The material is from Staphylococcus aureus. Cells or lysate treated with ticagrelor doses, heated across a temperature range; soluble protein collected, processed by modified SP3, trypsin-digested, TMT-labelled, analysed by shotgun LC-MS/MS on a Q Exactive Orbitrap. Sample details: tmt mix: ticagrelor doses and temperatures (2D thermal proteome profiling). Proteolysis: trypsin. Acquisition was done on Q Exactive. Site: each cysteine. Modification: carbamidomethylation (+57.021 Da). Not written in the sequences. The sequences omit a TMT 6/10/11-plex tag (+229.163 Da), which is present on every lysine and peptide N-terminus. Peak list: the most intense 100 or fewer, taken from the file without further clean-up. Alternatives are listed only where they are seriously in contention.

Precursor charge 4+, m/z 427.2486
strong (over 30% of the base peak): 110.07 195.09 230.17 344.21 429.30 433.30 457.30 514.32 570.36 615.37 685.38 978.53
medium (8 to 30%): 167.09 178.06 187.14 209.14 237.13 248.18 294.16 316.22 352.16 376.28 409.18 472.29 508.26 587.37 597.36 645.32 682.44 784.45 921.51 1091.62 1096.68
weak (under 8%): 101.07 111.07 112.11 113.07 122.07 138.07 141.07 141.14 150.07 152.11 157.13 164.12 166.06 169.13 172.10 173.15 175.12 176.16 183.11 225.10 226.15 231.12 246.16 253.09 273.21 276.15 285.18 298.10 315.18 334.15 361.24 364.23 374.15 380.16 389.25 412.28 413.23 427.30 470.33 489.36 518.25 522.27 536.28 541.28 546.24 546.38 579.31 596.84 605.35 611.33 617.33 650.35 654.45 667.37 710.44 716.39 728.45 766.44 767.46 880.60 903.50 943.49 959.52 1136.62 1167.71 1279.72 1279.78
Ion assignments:
immonium H: 110.07
b1: 344.21
y2: 433.30
y3: 570.36
internal-GH: 195.09
b3: 514.32
y4: 685.38
intact tag: 230.17
b4: 615.37
b2: 457.30
y7: 978.53
a2: 429.30
y5: 784.45
y1: 376.28
y6: 921.51
internal-GH-CO: 167.09
a4: 587.37
b4-H2O: 597.36
internal-GHV: 294.16
internal-HV-CO: 209.14
internal-GHVD: 409.18
a1: 316.22
internal-HV: 237.13
internal-HVD: 352.16
y8: 1091.62
y4-H2O: 667.37
y5-H2O: 766.44
immonium H isotope: 111.07
internal-DH: 253.09
b6-H2O: 767.46
b5: 728.45
internal-DH-CO: 225.10
b9: 1136.62
y6-H2O: 903.50
y9^2: 596.84
b5-H2O: 710.44
Best match: NIGTIGHVDHGK (confident)
Backbone bonds with an ion: 11 of 11
Protein match: Elongation factor Tu (tuf, P64028)
Species: Staphylococcus aureus
Observed mass: 1704.965 Da
Termini: one end was not made by the enzyme
Residues the ladder does not order: none